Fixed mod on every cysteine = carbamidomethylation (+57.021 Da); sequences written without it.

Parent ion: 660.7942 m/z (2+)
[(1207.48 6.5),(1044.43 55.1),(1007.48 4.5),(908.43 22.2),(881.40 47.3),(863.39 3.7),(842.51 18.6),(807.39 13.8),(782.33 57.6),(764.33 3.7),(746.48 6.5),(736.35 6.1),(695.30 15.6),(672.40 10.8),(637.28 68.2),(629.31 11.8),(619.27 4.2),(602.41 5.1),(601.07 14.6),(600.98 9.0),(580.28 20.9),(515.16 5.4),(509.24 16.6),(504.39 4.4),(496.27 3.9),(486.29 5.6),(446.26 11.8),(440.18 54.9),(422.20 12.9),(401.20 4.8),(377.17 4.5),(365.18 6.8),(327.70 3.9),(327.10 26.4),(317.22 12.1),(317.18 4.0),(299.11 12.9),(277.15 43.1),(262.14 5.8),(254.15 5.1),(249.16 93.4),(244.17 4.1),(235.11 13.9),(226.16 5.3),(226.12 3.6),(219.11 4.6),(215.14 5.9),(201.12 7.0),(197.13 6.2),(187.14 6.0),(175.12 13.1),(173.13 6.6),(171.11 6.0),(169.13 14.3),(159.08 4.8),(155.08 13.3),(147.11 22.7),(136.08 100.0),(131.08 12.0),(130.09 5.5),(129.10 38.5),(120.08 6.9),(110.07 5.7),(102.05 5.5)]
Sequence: LYM(diox)VSDASGSMK (highly likely, 90%)
Formula: C54H89N13O21S2
Intensity explained: 63%
Bonds covered: 10 of 11
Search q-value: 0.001
Source protein: Scinderin (Scin, Q60604)
Protein positions: 251-262
Organism: Mus musculus
Neutral mass: 1319.574 Da
Order not fixed by the main ion series: S10-M11
Identified fragments: {"129.10": "y1-H2O+", "130.09": "y1-NH3+", "131.08": "int AS-CO", "136.08": "immonium Y", "147.11": "y1+", "159.08": "int AS", "249.16": "a2+", "277.15": "b2+", "299.11": "int YM(diox)-CO", "327.10": "int YM(diox)", "365.18": "y3+", "422.20": "y4+", "440.18": "b3+", "509.24": "y5+", "580.28": "y6+", "695.30": "y7+", "764.33": "y8-H2O+", "782.33": "y8+", "863.39": "y9-H2O+", "881.40": "y9+", "1044.43": "y10+", "1207.48": "y11+"}

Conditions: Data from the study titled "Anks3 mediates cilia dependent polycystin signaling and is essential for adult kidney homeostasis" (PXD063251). The sample originates from Mus musculus. The sample: strain: Pkd1 flox/flox; Pax8rtTA; TetOCre; material: primary kidney cell culture; extract: anti-Anks3 immunoprecipitate, 75 kDa gel band. Digestion of the proteins employed trypsin. Spectrometer: Q Exactive Plus.